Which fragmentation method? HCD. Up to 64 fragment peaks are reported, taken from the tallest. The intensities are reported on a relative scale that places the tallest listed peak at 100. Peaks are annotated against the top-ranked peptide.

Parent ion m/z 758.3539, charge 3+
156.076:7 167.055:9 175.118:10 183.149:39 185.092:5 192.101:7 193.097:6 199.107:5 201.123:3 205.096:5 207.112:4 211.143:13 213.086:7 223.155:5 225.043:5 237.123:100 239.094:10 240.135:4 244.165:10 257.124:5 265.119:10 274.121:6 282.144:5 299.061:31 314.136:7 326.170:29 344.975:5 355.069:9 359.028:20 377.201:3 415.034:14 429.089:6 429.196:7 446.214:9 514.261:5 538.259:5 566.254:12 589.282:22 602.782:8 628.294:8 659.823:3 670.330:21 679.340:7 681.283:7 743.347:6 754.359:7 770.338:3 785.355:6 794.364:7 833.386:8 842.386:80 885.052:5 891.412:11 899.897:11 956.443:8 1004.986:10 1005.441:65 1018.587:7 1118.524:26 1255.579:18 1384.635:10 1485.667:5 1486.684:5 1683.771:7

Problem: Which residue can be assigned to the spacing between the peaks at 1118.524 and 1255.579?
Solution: The match is histidine (H): gap 137.055, residue mass 137.059.

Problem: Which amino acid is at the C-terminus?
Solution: Arginine, R.

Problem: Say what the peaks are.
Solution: y1 +R (175.118), y5 (670.330), y6 +D (785.355), y7 +G (842.386), y8 +Y (1005.441), y9 +I (1118.524), y10 +H (1255.579), y10++ (628.294), y11 +E (1384.635), y12 +T (1485.667), y12++ (743.347), y14 +PT (1683.771), y15++ +D (899.897), y16++ +L (956.443), b2 +TY (265.119), y14-H2O++ (833.386), a2 (237.123), internal PL-CO (183.149), internal DP-CO (185.092), internal PT (199.107), internal PL (211.143), internal DP (213.086), internal DPT (314.136), internal PLD (326.170), internal PTTE (429.196), internal PTTEH (566.254), internal PTTEHI (679.340)

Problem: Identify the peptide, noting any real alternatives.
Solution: TYPLDPTTEHIYGDNFFSR, probability 99%

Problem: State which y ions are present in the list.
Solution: y1, y5, y6, y7, y8, y9, y10, y11, y12, y14, y15 and y16.

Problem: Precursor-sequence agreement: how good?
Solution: The m/z should be 758.3552 in theory, so the error is -1.7 ppm.